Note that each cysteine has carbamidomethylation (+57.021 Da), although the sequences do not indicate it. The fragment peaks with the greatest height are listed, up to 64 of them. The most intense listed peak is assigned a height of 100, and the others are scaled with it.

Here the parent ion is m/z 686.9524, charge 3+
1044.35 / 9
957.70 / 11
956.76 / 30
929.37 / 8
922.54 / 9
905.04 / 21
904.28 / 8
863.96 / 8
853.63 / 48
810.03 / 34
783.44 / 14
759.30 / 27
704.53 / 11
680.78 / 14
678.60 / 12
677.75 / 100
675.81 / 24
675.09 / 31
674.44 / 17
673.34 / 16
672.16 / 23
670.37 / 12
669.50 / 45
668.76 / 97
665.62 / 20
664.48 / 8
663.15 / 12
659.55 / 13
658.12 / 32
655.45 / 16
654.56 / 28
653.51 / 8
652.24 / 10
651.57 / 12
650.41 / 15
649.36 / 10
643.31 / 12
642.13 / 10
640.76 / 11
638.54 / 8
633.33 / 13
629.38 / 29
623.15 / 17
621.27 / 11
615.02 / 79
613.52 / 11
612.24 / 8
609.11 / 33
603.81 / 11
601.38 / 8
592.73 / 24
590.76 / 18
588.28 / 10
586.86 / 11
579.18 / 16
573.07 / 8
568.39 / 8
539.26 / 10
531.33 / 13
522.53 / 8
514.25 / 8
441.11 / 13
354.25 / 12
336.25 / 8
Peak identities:
672.16 → y6
759.30 → y7
810.03 → y14^2+
853.63 → y15^2+
615.02 → y16^3+
658.12 → y17^3+
354.25 → b3
441.11 → b4
929.37 → b8
1044.35 → b9
586.86 → b10^2+
863.96 → b15^2+
956.76 → b17^2+
638.54 → b17^3+
539.26 → y5-H2O
Leading candidate: SEHSSCLQDQQSDHSGEK
P(correct): 99%
Could also be: none in contention
Modified residues: only the fixed ones | Molecular formula: C79H123N27O36S | Theoretical neutral mass: 2057.8345 Da | Error: +0.4 ppm | Share of listed intensity explained: 28% | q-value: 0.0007 | Precursor neutral mass: 2057.835 Da | Termini: one end was not made by the enzyme | Residues the ladder does not order: S5-Q8, D13-S15, G16-E17

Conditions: The sample: run type: standard; material: synthetic tryptic peptide pool. Note that the data were acquired on Orbitrap Fusion ETD with CID fragmentation. The fragment scans are low resolution (about ±0.5 m/z). Material: synthetic peptides.